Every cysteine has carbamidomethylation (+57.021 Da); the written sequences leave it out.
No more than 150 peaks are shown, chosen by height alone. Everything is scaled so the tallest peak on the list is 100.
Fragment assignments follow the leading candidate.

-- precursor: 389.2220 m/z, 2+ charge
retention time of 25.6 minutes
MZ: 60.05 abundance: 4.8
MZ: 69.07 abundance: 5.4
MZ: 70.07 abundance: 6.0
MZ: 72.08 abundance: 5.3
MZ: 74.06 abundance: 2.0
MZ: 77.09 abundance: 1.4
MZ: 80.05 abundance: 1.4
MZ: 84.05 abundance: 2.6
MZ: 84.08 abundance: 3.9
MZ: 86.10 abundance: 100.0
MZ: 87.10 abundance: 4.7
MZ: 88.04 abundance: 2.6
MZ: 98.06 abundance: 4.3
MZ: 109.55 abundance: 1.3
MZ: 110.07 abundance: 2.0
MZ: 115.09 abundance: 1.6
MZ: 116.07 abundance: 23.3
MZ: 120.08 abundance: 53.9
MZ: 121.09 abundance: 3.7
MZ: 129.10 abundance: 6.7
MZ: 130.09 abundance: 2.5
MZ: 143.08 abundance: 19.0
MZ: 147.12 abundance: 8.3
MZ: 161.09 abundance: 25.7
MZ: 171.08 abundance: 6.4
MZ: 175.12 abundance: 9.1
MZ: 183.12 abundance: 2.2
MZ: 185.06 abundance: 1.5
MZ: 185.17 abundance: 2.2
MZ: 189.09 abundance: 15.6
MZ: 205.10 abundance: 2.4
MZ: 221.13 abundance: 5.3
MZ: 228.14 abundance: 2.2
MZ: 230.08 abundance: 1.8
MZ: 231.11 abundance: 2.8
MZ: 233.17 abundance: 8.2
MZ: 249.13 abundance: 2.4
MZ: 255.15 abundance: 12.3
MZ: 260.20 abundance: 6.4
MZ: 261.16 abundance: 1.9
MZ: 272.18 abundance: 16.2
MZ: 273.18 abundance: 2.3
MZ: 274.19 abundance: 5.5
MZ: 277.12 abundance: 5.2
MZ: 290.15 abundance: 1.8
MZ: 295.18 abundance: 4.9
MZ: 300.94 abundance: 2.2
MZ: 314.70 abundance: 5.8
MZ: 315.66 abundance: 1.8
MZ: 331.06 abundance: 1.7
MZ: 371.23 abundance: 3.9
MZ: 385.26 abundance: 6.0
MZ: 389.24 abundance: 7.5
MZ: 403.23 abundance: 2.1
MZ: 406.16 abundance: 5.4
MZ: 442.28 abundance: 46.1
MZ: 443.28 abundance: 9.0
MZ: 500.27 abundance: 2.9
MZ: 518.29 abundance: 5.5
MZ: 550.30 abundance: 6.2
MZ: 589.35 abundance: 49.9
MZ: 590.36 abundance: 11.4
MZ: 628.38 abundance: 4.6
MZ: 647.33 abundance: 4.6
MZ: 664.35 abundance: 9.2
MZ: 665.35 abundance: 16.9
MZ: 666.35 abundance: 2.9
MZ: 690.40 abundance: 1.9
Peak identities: y1 = 175.12, y2 = 272.18, y3 = 385.26, y4 = 442.28, y5 = 589.35, y5(2+) = 295.18, y6 = 690.40, b2 = 189.09, y2-NH3 = 255.15, b2-H2O = 171.08, a1 = 60.05, a2 = 161.09, internal FG = 205.10, internal TF-CO = 221.13, internal TF = 249.13, imm(P) = 70.07, imm(T) = 74.06, imm(L/I) = 86.10, imm(F) = 120.08, imm(L/I) 13C = 87.10, imm(F) 13C = 121.09, y2 13C = 273.18, y4 13C = 443.28, y5 13C = 590.36
Assignment: STFGIPR (99%)
PTMs: none; Elemental formula: C35H56N10O10; Bonds covered: 6 of 6; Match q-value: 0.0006; Protein: General transcription factor II-I (GTF2I, P78347); Measured neutral mass: 776.429 Da

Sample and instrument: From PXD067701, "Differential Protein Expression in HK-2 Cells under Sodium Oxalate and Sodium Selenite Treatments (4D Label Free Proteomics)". Species sampled: Homo sapiens. Sample conditions: strain: HK-2; material: cells. Enzyme: trypsin. Acquisition: HCD on Q Exactive.